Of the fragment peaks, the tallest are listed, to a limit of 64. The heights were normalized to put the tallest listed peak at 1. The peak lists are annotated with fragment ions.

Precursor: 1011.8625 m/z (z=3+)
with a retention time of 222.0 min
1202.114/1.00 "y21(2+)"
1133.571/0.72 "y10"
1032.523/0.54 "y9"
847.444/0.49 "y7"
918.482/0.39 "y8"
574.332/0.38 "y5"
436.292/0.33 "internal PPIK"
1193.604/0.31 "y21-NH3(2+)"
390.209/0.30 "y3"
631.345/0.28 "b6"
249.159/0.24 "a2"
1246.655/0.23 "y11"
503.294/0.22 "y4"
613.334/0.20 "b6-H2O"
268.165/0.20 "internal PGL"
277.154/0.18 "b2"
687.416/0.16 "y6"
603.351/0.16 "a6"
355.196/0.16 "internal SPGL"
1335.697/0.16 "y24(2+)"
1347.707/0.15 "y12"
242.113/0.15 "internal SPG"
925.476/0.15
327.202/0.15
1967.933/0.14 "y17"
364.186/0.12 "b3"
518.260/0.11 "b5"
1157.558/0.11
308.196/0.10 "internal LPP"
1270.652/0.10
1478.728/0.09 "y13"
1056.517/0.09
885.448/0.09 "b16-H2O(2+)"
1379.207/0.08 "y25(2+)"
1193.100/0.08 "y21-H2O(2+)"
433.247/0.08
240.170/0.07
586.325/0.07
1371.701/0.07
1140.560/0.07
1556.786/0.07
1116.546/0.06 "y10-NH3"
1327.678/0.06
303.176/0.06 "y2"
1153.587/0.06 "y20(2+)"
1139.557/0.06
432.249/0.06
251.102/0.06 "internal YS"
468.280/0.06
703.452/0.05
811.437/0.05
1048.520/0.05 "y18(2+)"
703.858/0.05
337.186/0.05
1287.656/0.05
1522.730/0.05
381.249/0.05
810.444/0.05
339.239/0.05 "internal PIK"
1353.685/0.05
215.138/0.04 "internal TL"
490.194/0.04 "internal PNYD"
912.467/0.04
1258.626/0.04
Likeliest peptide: LYSPGLPPIKPNYDMTLTNAC[+57.0215]IALSQR - 99%
Modified residues: carbamidomethylation on C21
Monoisotopic mass: 3032.5463 Da
Mass error: +6.4 ppm
Share of listed intensity explained: 82%
Bonds covered: 19 of 26
Protein match: Leukotriene A-4 hydrolase (LTA4H, P09960)
Residues: 449-475
Residues the ladder does not order: L1-Y2, P4-G5, P8-I9, P11-D14, Q26-R27

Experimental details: The sample is from Homo sapiens. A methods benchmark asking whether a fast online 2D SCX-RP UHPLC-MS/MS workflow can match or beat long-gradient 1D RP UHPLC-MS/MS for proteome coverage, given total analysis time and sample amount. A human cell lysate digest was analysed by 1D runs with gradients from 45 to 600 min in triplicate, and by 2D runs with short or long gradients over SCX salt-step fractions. Tandem mass spectra were obtained by HCD.